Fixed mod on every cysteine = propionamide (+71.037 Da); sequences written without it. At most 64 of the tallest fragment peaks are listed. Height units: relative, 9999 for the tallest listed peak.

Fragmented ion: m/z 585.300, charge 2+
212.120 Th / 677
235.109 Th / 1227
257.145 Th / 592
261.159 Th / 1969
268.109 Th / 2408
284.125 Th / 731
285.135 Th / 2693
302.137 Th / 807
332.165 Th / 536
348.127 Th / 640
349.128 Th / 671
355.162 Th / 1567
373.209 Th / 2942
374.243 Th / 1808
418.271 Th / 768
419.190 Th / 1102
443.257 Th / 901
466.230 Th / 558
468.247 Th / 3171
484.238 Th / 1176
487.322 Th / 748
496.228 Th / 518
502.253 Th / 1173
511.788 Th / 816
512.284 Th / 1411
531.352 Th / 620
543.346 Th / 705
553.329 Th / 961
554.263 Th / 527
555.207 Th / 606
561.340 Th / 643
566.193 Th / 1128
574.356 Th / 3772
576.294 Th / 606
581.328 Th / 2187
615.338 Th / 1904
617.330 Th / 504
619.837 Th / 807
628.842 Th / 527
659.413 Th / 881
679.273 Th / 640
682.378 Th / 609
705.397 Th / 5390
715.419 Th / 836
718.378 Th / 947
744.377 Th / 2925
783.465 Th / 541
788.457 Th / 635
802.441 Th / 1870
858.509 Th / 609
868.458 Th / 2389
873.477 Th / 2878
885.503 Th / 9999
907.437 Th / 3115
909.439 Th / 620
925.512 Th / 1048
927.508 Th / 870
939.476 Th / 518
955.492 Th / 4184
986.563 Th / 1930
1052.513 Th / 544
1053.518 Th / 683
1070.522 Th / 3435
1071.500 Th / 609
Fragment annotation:
m/z 705.397: y6
m/z 955.492: y8
m/z 574.356: y5
m/z 1070.522: y9
m/z 868.458: y7
m/z 261.159: y2
m/z 374.243: y3
m/z 302.137: b3
m/z 487.322: y4
m/z 284.125: b3-H2O
m/z 1053.518: y9-H2O M+1
m/z 909.439: b8
m/z 576.294: precursor-H2O++
m/z 1052.513: y9-H2O
m/z 332.165: int MSI
Best match: VDSYMSIINK, almost certain, 99%
Modified residues: none
Elemental formula: C51H84N12O17S
Calculated monoisotopic mass: 1168.5798 Da
Explained intensity: 29%
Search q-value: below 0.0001
Source protein: Dynamin-3 (DNM3, Q9UQ16)
Residues: 666-675
Protein's organism: Homo sapiens

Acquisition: Sample origin: Homo sapiens. Recorded for this sample: material: cerebral cortex; clinical group: Alzheimer disease; extract: sarkosyl-insoluble fraction. Proteins were cut into peptides with trypsin. Spectra from timsTOF Pro.